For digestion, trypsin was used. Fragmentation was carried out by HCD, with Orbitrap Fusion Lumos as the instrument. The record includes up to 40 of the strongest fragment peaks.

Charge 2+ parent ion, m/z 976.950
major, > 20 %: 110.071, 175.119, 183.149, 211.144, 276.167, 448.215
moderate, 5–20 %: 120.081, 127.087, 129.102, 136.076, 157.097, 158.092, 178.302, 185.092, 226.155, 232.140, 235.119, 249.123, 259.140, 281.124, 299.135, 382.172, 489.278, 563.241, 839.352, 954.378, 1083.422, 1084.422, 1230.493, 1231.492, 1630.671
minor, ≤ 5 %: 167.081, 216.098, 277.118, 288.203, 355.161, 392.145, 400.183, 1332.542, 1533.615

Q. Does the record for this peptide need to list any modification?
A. The answer is no.

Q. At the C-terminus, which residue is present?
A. Arginine (R).

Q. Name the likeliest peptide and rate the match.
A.
1. LPIPSNTFEDFEDGDTR (0.99)

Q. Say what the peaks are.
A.
276.167 → y2+
183.149 → a2+
211.144 → b2+
448.215 → y4+
175.119 → y1+
839.352 → y7+
120.081 → imm(F)
185.092 → int PS
299.135 → int PSN
954.378 → y8+
158.092 → y1-NH3+
563.241 → y5+
259.140 → y2-NH3+
1084.422 → y9+ 13C
281.124 → int PSN-H2O
1231.492 → y10+ 13C
157.097 → int PS-CO
249.123 → int TF
1230.493 → y10+
1083.422 → y9+
400.183 → int PSNT
277.118 → int FE
392.145 → int FED
167.081 → int PS-H2O
216.098 → int NT

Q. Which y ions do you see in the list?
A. y1, y2, y4, y5, y7, y8, y9 and y10.

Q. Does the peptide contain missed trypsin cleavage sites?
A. It has none.

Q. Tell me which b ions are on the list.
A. b2.

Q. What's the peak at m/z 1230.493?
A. The identity of the m/z 1230.493 peak is y10+: the last 10 residues (FEDFEDGDTR), charge 1+.